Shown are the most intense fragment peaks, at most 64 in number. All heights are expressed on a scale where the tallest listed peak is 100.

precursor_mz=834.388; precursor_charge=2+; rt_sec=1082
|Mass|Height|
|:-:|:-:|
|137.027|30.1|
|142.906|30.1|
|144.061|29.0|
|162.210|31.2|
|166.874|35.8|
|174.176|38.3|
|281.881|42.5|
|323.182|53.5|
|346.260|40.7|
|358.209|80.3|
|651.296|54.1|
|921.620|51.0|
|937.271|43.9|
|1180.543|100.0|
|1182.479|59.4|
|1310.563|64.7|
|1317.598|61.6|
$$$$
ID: AAAHHYGAQC[Carbamidomethyl]DKPNK
Certainty: fairly high
Modified residues: carbamidomethylation on C10; Elemental formula: C70H106N24O22S; Calculated monoisotopic mass: 1666.7634 Da; Matched intensity: 50%; Bonds covered: 5 of 14; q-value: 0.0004; Protein: NADH dehydrogenase [ubiquinone] 1 alpha subcomplex subunit 8 (NDUFA8, P51970); Position in protein: 27-41; Organism: Homo sapiens; Order taken from the database: A1-H4, G7-D11, P13-K15
Marked peaks: y10 1180.543 | y3 358.209 | b12 1310.563 | y11 1317.598 | b11 1182.479 | b6 651.296

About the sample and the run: Source organism: Homo sapiens. Recorded for this sample: material: retinal pigment epithelium, organelle-enriched fraction; clinical group: no AMD (Minnesota Grading System stage 1). Digest: trypsin. The mass spectrometer used for acquisition was Orbitrap Fusion Lumos.